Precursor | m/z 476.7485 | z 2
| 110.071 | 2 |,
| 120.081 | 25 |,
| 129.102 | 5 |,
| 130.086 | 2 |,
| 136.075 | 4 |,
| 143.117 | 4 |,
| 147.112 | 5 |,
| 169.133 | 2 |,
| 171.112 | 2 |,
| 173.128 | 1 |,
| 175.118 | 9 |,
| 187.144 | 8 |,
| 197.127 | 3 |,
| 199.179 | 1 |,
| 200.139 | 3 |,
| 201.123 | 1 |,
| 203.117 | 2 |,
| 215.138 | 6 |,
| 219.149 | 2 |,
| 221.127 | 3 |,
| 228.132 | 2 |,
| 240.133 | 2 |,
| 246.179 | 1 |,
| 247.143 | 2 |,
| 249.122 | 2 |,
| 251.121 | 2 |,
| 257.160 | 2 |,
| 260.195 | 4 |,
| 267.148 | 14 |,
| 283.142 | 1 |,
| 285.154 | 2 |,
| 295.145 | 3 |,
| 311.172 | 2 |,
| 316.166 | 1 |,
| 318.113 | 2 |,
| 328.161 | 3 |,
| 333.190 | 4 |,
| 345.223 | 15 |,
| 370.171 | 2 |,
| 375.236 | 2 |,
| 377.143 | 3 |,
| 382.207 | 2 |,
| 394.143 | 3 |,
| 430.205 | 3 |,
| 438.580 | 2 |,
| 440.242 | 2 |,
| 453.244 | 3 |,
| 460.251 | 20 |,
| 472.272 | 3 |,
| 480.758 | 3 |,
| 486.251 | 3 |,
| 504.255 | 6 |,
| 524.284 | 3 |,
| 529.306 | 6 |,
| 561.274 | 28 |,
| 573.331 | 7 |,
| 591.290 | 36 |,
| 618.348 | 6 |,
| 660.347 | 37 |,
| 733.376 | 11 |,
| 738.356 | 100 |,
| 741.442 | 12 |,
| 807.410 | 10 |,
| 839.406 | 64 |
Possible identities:
* ITFMDAVR	99%
Mods: none | Theoretical neutral mass: 951.4848 Da | Mass error: -2.5 ppm | Share of listed intensity explained: 57% | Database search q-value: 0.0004 | Observed mass: 951.482 Da
Peak labels:
| 110.071 | 2 | <?>,
| 120.081 | 25 | <immonium F>,
| 129.102 | 5 | <?>,
| 130.086 | 2 | <?>,
| 136.075 | 4 | <?>,
| 143.117 | 4 | <internal AV-CO>,
| 147.112 | 5 | <?>,
| 169.133 | 2 | <?>,
| 171.112 | 2 | <internal AV>,
| 173.128 | 1 | <?>,
| 175.118 | 9 | <y1>,
| 187.144 | 8 | <a2>,
| 197.127 | 3 | <b2-H2O>,
| 199.179 | 1 | <?>,
| 200.139 | 3 | <?>,
| 201.123 | 1 | <?>,
| 203.117 | 2 | <?>,
| 215.138 | 6 | <b2>,
| 219.149 | 2 | <?>,
| 221.127 | 3 | <internal TF-CO>,
| 228.132 | 2 | <?>,
| 240.133 | 2 | <?>,
| 246.179 | 1 | <?>,
| 247.143 | 2 | <?>,
| 249.122 | 2 | <internal TF>,
| 251.121 | 2 | <?>,
| 257.160 | 2 | <y2-NH3>,
| 260.195 | 4 | <?>,
| 267.148 | 14 | <?>,
| 283.142 | 1 | <?>,
| 285.154 | 2 | <?>,
| 295.145 | 3 | <?>,
| 311.172 | 2 | <?>,
| 316.166 | 1 | <?>,
| 318.113 | 2 | <internal MDA>,
| 328.161 | 3 | <?>,
| 333.190 | 4 | <?>,
| 345.223 | 15 | <y3>,
| 370.171 | 2 | <?>,
| 375.236 | 2 | <?>,
| 377.143 | 3 | <?>,
| 382.207 | 2 | <?>,
| 394.143 | 3 | <internal FMD>,
| 430.205 | 3 | <?>,
| 438.580 | 2 | <?>,
| 440.242 | 2 | <?>,
| 453.244 | 3 | <?>,
| 460.251 | 20 | <y4>,
| 472.272 | 3 | <?>,
| 480.758 | 3 | <?>,
| 486.251 | 3 | <?>,
| 504.255 | 6 | <?>,
| 524.284 | 3 | <?>,
| 529.306 | 6 | <?>,
| 561.274 | 28 | <?>,
| 573.331 | 7 | <?>,
| 591.290 | 36 | <y5>,
| 618.348 | 6 | <?>,
| 660.347 | 37 | <?>,
| 733.376 | 11 | <?>,
| 738.356 | 100 | <y6>,
| 741.442 | 12 | <?>,
| 807.410 | 10 | <?>,
| 839.406 | 64 | <y7>

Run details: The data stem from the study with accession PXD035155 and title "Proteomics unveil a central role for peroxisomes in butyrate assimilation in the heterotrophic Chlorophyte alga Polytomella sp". The sample comes from Polytomella sp. SAG 198.80. Total cell proteins stacked in 12% SDS-PAGE, in-gel trypsin digestion; nanoLC-MS/MS on Ultimate 3000 RSLCnano with C18 column (80 min gradient) and Q Exactive HF; label-free MS1 quantification. Digestion enzyme: trypsin. MS used: Q Exactive HF.